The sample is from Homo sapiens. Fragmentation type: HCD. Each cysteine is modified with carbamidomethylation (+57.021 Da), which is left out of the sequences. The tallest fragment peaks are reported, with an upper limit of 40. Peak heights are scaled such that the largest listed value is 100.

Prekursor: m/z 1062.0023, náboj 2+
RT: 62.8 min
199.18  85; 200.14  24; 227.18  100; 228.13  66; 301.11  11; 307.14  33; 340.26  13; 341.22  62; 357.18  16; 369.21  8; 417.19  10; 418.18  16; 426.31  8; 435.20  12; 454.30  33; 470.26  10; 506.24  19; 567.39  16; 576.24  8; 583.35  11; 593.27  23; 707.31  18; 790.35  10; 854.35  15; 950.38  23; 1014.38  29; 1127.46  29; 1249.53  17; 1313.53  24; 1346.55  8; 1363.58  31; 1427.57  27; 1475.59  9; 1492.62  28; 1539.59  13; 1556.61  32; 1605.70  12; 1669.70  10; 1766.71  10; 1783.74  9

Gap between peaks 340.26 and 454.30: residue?
The match is asparagine (N): gap 114.04, residue mass 114.04.

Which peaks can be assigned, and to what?
* 199.18 = a2
* 200.14 = int. IN-CO
* 227.18 = b2
* 228.13 = int. IN
* 301.11 = int. ENG
* 307.14 = y2
* 340.26 = b3
* 341.22 = int. IIN
* 357.18 = int. NLE
* 417.19 = y3-H2O
* 418.18 = y3-NH3
* 426.31 = a4
* 435.20 = y3
* 454.30 = b4
* 470.26 = int. INLE
* 506.24 = y4
* 567.39 = b5
* 576.24 = y5-NH3
* 593.27 = y5
* 707.31 = y6
* 790.35 = y7-CH4SO
* 854.35 = y7
* 950.38 = y8-CH4SO
* 1014.38 = y8
* 1127.46 = y9
* 1249.53 = y11-CH4SO
* 1313.53 = y11
* 1363.58 = y12-CH4SO
* 1427.57 = y12
* 1492.62 = y13-CH4SO
* 1539.59 = y13-NH3
* 1556.61 = y13
* 1605.70 = y14-CH4SO
* 1669.70 = y14
* 1766.71 = y15-NH3
* 1783.74 = y15

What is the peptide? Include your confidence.
IIINLENGELCM[+15.9949]NSAQCK
Certainty: very strong, 99%

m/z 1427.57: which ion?
Ion y12 is the peak at m/z 1427.57: the last 12 residues (NGELCMNSAQCK), charge 1+.

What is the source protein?
Colipase (CLPS, P04118), residues 24 to 41.